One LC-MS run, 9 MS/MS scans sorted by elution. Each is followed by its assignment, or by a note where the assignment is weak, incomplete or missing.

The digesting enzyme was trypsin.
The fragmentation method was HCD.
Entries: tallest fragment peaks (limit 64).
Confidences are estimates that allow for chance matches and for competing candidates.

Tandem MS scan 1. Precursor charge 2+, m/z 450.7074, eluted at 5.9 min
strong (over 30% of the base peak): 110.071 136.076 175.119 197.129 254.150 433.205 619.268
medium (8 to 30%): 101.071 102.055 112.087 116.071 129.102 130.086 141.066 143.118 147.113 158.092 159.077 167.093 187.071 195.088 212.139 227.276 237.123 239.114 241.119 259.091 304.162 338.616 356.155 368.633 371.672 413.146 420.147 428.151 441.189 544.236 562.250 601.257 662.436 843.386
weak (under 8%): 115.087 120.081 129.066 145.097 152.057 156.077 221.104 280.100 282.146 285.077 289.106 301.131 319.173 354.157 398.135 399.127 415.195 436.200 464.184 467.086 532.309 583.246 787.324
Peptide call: GEIGE(-18.01)EER (prob. 40%) or GE(-18.01)IGEEER (prob. 20%) or other (prob. 40%)
These differ only in where the modification sits.
Annotation, taking the likeliest candidate: Imm-E 102.055, Imm-R-NH3 112.087, y1-NH3 158.092, a2 159.077, y1 175.119, b2 187.071, b3-H2O 282.146, y5 2+ 301.131, y2 304.162, y3-H2O 415.195, y3 433.205, y4 544.236, y5-H2O 583.246, y5 601.257, y7 843.386

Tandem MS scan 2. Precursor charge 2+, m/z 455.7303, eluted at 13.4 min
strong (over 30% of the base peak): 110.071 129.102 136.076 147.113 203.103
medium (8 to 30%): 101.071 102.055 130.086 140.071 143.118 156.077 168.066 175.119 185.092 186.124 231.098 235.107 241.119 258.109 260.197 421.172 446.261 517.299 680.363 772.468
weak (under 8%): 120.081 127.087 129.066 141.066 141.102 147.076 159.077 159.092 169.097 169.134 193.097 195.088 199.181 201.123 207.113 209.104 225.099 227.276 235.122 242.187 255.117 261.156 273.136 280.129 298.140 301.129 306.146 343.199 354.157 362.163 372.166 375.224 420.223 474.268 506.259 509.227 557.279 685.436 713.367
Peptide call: TEYAADIK (prob. 99%)
Elemental formula: C40H63N9O15; Precursor error: +1.8 ppm; Explained intensity: 48%; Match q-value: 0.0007
Annotation: Imm-E 102.055, y1-H2O 129.102, y1-NH3 130.086, Imm-Y 136.076, y1 147.113, a2 203.103, b2 231.098, y2-H2O 242.187, internal AAD 258.109, y2 260.197, internal YAA 306.146, y3 375.224, internal YAAD 421.172, y4 446.261, y5 517.299, y6 680.363

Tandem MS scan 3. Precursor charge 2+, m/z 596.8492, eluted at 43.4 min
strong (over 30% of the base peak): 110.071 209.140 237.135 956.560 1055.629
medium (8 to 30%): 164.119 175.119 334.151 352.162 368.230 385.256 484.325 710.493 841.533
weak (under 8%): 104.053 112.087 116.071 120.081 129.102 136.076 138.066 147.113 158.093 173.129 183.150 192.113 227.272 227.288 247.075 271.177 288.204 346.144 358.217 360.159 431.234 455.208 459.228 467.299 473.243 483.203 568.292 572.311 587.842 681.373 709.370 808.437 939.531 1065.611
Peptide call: HVDMLIVPLR (prob. 99%)
Elemental formula: C54H93N15O13S; Precursor error: +3.4 ppm; Explained intensity: 92%; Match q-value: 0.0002
Annotation: Imm-M 104.053, Imm-H 110.071, Imm-R-NH3 112.087, y1-NH3 158.093, y1 175.119, a2 209.140, b2 237.135, internal DM 247.075, y2-NH3 271.177, y2 288.204, b3-H2O 334.151, internal VDM 346.144, b3 352.162, internal MLI 358.217, internal DML 360.159, y3-NH3 368.230, y3 385.256, a4 455.208, internal VDML 459.228, y4-NH3 467.299, internal DMLI 473.243, b4 483.203, y4 484.325, prec-H2O 2+ 587.842, a6 681.373, b6 709.370, y6 710.493, b7 808.437, y7 841.533, y8-NH3 939.531, y8 956.560, y9 1055.629

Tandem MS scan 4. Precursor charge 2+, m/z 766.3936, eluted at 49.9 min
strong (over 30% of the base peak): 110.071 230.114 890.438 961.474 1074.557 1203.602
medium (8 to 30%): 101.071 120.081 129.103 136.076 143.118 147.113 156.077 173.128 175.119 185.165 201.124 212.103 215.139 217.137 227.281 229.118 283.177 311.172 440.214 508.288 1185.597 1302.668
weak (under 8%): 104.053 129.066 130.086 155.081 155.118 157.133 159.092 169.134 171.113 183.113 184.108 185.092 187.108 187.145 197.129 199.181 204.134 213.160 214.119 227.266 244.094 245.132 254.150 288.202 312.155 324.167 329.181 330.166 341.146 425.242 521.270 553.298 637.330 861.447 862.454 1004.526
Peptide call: GATVELAD(-18.01)GVEGYLR (prob. 85%) or other (prob. 15%)
Elemental formula: C67H106N18O23; Precursor error: +3.1 ppm; Explained intensity: 66%; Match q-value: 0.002
Annotation: a2 101.071, b2 129.066, Imm-Y 136.076, internal TV-CO 173.128, y1 175.119, internal TV-H2O 183.113, internal TV 201.124, b3-H2O 212.103, internal VE 229.118, b3 230.114, y2 288.202, b4-H2O 311.172, internal TVE-H2O 312.155, b4 329.181, internal TVE 330.166, b5-H2O 440.214, y4 508.288, b6-H2O 553.298, y5 637.330, y8 890.438, y9 961.474, y10 1074.557, y11-H2O 1185.597, y11 1203.602, y12 1302.668

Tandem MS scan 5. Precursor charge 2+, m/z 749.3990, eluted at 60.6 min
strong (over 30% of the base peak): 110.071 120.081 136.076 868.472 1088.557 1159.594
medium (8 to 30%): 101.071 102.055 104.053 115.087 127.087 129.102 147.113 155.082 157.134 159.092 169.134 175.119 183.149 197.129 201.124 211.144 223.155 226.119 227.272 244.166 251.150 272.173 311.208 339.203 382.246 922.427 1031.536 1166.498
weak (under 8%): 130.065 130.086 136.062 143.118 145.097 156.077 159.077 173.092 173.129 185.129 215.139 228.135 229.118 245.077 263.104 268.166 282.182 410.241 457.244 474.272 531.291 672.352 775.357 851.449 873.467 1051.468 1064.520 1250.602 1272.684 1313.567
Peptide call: AGPLAGYPVVD(-18.01)MGIR (prob. 80%) or other (prob. 20%)
Annotation: a2 101.071, Imm-M 104.053, internal GP-CO 127.087, Imm-Y 136.076, internal GP 155.082, internal LA-CO 157.134, internal PV-CO 169.134, y1 175.119, internal PL-CO 183.149, internal LA 185.129, internal PV 197.129, internal PL 211.144, b3 226.119, internal GPL 268.166, internal PLA 282.182, a4 311.208, b4 339.203, a5 382.246, b5 410.241, y6 672.352, y8-NH3 851.449, y8 868.472, y9 1031.536, y10 1088.557, y11 1159.594, y12 1272.684

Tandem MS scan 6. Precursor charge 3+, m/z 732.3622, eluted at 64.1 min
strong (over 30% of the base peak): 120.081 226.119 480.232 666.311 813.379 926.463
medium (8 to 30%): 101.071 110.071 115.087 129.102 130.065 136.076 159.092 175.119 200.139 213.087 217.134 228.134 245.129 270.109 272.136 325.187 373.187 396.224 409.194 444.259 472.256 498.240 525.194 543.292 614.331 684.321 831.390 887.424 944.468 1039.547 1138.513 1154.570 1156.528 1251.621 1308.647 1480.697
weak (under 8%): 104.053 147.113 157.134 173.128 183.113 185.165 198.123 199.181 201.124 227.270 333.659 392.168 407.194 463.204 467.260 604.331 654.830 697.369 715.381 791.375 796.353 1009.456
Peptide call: no confident match

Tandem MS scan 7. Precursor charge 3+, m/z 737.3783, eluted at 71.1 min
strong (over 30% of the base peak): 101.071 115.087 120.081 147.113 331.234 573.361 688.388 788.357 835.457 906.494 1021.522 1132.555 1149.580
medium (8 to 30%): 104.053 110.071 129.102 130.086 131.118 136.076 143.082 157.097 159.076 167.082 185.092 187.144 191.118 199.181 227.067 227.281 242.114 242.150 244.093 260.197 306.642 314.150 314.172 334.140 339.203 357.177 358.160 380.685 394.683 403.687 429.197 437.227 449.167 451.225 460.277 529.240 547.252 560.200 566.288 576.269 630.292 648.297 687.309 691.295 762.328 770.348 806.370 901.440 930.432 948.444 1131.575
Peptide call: AAPSFGGTTGTLQDAFDLEALK (prob. 90%)
Elemental formula: C98H152N24O34; Precursor error: +10.3 ppm; Explained intensity: 69%; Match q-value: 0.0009
Annotation: Imm-Q 101.071, a2 115.087, Imm-F 120.081, y1-H2O 129.102, y1-NH3 130.086, b2 143.082, y1 147.113, internal PS-CO 157.097, internal GT 159.076, internal PS-H2O 167.082, internal PS 185.092, internal LQ 242.150, internal QD 244.093, y2 260.197, internal LEA 314.172, y3 331.234, internal DAF 334.140, internal LQD 357.177, internal DLE 358.160, internal DLEA 429.197, internal DAFD 449.167, y4 460.277, internal PSFGGT 547.252, y10-H2O 2+ 566.288, y5 573.361, y6 688.388, y7 835.457, y8 906.494, b11-H2O 930.432, b11 948.444, y9 1021.522, y10-H2O 1131.575, y10-NH3 1132.555, y10 1149.580

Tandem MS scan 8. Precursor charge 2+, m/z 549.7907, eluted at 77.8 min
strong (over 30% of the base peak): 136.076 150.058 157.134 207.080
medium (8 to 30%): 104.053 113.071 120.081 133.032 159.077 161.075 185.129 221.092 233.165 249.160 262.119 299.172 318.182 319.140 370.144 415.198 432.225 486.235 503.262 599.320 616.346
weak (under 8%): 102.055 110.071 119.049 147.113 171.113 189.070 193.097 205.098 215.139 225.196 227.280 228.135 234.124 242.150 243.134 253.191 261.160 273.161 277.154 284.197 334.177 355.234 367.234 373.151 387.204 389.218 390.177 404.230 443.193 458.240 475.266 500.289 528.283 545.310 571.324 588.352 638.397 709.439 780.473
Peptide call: AINFGLIYGM (prob. 90%)
Elemental formula: C52H79N11O13S; Precursor error: +8.1 ppm; Explained intensity: 73%; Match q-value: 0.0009
Annotation: Imm-M 104.053, Imm-F 120.081, Imm-Y 136.076, y1 150.058, a2 157.134, internal GL 171.113, b2 185.129, y2-H2O 189.070, internal YG-CO 193.097, internal FG 205.098, y2 207.080, internal YG 221.092, internal IN 228.135, internal NF-CO 234.124, internal IY-CO 249.160, internal NF 262.119, internal IY 277.154, internal GLI 284.197, b3 299.172, internal FGL 318.182, internal NFG 319.140, internal IYG 334.177, y3 370.144, internal INFG 432.225, a5 475.266, b5-NH3 486.235, b5 503.262, a6 588.352, b6-NH3 599.320, b6 616.346

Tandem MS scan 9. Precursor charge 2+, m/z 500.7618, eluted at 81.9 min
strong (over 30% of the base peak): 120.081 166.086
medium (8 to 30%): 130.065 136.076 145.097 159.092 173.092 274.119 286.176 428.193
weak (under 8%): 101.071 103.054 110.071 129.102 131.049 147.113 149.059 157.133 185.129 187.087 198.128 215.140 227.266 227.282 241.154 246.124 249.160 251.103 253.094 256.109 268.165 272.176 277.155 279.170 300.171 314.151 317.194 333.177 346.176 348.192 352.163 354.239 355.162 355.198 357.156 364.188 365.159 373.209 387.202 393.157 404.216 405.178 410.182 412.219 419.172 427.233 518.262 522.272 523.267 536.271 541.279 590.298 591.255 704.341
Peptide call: TALYSWLF (prob. 95%)
Elemental formula: C51H69N9O12; Precursor error: +2.5 ppm; Explained intensity: 69%; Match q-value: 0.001
Annotation: Imm-F 120.081, Imm-Y 136.076, a2 145.097, internal AL-CO 157.133, Imm-W 159.092, y1 166.086, b2 173.092, internal AL 185.129, internal SW-CO 246.124, internal LY-CO 249.160, internal YS 251.103, internal SW-H2O 256.109, b3-H2O 268.165, internal WL-CO 272.176, internal SW 274.119, internal LY 277.155, y2 279.170, b3 286.176, internal WL 300.171, internal LYS-H2O 346.176, internal ALY 348.192, internal LYS 364.188, internal SWL 387.202, b5-H2O 518.262, b5 536.271, b6-H2O 704.341